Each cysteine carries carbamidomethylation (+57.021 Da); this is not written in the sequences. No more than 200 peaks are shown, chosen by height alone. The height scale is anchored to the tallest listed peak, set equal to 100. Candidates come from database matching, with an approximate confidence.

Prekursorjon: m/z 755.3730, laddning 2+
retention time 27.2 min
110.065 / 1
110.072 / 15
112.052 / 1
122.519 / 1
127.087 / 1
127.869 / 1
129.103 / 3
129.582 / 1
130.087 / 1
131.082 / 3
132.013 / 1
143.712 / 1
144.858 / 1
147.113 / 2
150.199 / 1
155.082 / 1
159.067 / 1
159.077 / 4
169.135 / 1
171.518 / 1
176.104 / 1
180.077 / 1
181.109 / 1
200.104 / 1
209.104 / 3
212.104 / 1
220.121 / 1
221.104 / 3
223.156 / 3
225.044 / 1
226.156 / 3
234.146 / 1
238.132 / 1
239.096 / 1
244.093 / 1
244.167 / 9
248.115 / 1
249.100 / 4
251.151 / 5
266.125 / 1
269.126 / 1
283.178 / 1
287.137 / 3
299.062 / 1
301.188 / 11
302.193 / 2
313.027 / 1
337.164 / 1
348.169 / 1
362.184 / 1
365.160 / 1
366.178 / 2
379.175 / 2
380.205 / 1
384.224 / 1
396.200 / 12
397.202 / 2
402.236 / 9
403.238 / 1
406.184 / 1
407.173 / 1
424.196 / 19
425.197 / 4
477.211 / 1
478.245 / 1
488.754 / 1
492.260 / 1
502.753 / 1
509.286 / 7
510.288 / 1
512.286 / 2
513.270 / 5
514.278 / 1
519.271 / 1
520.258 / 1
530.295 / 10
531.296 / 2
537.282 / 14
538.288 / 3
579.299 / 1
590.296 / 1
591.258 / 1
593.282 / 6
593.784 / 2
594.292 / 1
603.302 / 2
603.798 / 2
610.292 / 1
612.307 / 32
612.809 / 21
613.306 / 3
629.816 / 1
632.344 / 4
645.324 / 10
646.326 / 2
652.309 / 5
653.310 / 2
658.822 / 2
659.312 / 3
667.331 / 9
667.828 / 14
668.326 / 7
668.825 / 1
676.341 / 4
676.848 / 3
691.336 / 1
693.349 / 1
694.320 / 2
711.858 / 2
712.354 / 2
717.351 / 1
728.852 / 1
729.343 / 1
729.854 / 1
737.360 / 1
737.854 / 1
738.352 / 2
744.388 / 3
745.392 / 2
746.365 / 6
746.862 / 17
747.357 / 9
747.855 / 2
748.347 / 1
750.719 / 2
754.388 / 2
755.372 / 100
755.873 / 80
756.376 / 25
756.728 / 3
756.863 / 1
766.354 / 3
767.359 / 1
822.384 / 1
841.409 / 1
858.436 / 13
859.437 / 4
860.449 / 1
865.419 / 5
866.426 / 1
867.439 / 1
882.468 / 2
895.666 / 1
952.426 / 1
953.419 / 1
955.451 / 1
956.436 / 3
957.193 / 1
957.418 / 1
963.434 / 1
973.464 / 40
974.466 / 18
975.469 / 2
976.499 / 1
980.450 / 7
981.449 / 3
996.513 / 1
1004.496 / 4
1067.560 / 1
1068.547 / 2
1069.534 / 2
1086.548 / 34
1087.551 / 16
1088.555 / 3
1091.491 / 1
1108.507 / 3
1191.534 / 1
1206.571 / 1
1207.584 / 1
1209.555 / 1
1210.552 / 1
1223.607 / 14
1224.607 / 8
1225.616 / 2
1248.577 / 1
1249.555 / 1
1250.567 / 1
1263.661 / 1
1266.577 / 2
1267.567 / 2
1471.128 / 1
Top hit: SAQHLDNVDQTGPK
Assignment confidence: 0.99
Other possibilities: none in contention
Formula: C62H100N20O24 | Theoretical neutral mass: 1508.7219 Da | Precursor mass error: +6.3 ppm | Cleavages seen: 13 of 13 | Taxon: Homo sapiens | Neutral mass: 1508.731 Da | Residues whose order the peaks leave open: none
What each peak is:
- prec^2, 755.372
- prec^2 iso1, 755.873
- y9, 973.464
- y10, 1086.548
- y11^2, 612.307
- prec^2 iso2, 756.376
- y11^2 iso1, 612.809
- b4, 424.196
- y9 iso1, 974.466
- prec-NH3^2, 746.862
- y10 iso1, 1087.551
- immonium H, 110.072
- y11, 1223.607
- b5, 537.282
- y12-NH3^2, 667.828
- y8, 858.436
- a4, 396.200
- y3, 301.188
- y6, 645.324
- y5, 530.295
- y12-H2O^2, 667.331
- y4, 402.236
- y2, 244.167
- prec-NH3^2 iso1, 747.357
- y11 iso1, 1224.607
- y12-NH3^2 iso1, 668.326
- a5, 509.286
- b9, 980.450
- prec-H2O^2, 746.365
- b8, 865.419
- internal-HL, 251.151
- b6, 652.309
- y5-NH3, 513.270
- b4 iso1, 425.197
- y8 iso1, 859.437
- y12^2, 676.341
- b2, 159.077
- b5 iso1, 538.288
- y11^2 iso2, 613.306
- y7, 744.388
- a2, 131.082
- b7, 766.354
- b3, 287.137
- y1-H2O, 129.103
- y12^2 iso1, 676.848
- y2-H2O, 226.156
- internal-HL-CO, 223.156
- b10, 1108.507
- y10 iso2, 1088.555
- y9-NH3, 956.436
- b9 iso1, 981.449
- y6 iso1, 646.326
- y13^2 iso1, 712.354
- y5 iso1, 531.296
- internal-HLD, 366.178
- y11-NH3^2, 603.798
- y5-H2O, 512.286
- y13^2, 711.858
- a7, 738.352
- b12, 1266.577
- y11 iso2, 1225.616
- y1, 147.113
- y10-H2O, 1068.547
- b6 iso1, 653.310
- y3 iso1, 302.193
- y9 iso2, 975.469
- a4 iso1, 397.202
- y11-H2O^2, 603.302
- prec-NH3^2 iso2, 747.855
- y7 iso1, 745.392
- internal-QH, 266.125
- b8 iso1, 866.426
- b12-H2O, 1248.577
- y4 iso1, 403.238
- y9-H2O, 955.451
- b11, 1209.555
- b4-H2O, 406.184
- b12-NH3, 1249.555
- b3-H2O, 269.126
- y11-NH3 iso1, 1207.584
- b12-NH3 iso1, 1250.567
- y8-NH3, 841.409
- y12-NH3^2 iso2, 668.825
- b5-NH3, 520.258
- b11-H2O, 1191.534
- b11 iso1, 1210.552
- b7 iso1, 767.359
- internal-AQ, 200.104
- b4-NH3, 407.173
- b5-H2O, 519.271
- y4-H2O, 384.224
- a5 iso1, 510.288
- y5-NH3 iso1, 514.278
- internal-AQH, 337.164
- y11-NH3, 1206.571
- b7-H2O, 748.347
- y3-H2O, 283.178
- y1-NH3, 130.087
- internal-GP, 155.082
- internal-DQ, 244.093
- internal-QH-CO, 238.132
- internal-GP-CO, 127.087

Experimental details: The analysed material came from Homo sapiens. Frag. method: HCD.